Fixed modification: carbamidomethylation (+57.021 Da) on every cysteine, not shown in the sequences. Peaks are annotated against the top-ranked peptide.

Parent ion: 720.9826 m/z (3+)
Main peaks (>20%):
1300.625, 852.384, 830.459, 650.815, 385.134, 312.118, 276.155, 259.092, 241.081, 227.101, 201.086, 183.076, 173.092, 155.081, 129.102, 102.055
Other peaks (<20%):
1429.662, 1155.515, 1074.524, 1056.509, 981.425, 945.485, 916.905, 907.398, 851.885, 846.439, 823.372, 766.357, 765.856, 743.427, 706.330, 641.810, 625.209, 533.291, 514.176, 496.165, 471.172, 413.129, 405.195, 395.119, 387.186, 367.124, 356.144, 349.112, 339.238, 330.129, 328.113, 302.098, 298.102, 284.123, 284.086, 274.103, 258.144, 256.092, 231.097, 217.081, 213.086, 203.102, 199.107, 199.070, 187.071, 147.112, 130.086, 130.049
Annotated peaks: y1+ (147.112), y2+ (276.155), y3+ (405.195), y3++ (203.102), y4+ (533.291), y6+ (743.427), y7+ (830.459), y8+ (945.485), y9+ (1074.524), y11+ (1300.625), y11++ (650.815), y12+ (1429.662), y13++ (765.856), y14++ (823.372), y15++ (851.885), b2+ (201.086), b3+ (330.129), y1-H2O+ (129.102), y1-NH3+ (130.086), y2-H2O+ (258.144), y3-H2O+ (387.186), y9-H2O+ (1056.509), y11-H2O++ (641.810), y12-H2O++ (706.330), y16-H2O++ (907.398), b2-H2O+ (183.076), b3-H2O+ (312.118), a1+ (102.055), a2+ (173.092), int EG (187.071), int DT-H2O (199.070), int EP-CO (199.107), int TE-H2O (213.086), int DT (217.081), int EP (227.101), int TE (231.097), int EE-H2O (241.081), int GDT-H2O (256.092), int EE (259.092), int GDT (274.103), int EGD-H2O (284.086), int EGD (302.098), int PLK (339.238), int EPE (356.144), int PEED (471.172), y15++ M+1 (852.384)
Candidate peptides:
  EAEEGDTEPEEDSPLKEEK (confident, 99%)
Modified residues: none | Elemental formula: C88H137N21O42 | Monoisotopic mass: 2159.9230 Da | Share of listed intensity explained: 82% | Bond coverage: 15 of 18 | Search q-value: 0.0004 | From protein: Trans-golgi network protein 2 (TGOLN2, A0A3Q2KP35) | Organism: Equus caballus | Precursor neutral mass: 2159.926 Da

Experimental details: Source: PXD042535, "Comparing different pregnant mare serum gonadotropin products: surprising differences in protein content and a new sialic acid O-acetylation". Species: Equus caballus. The study compares the protein composition and the site-specific N-glycosylation of four commercial pregnant mare serum gonadotropin (equine chorionic gonadotropin) products by proteomics. Each product is one run, analysed for protein identification and glycopeptides. Conditions of this sample: material: pregnant mare serum gonadotropin product; product: company D. Proteolysis: trypsin. What were the spectra measured on? Q Exactive.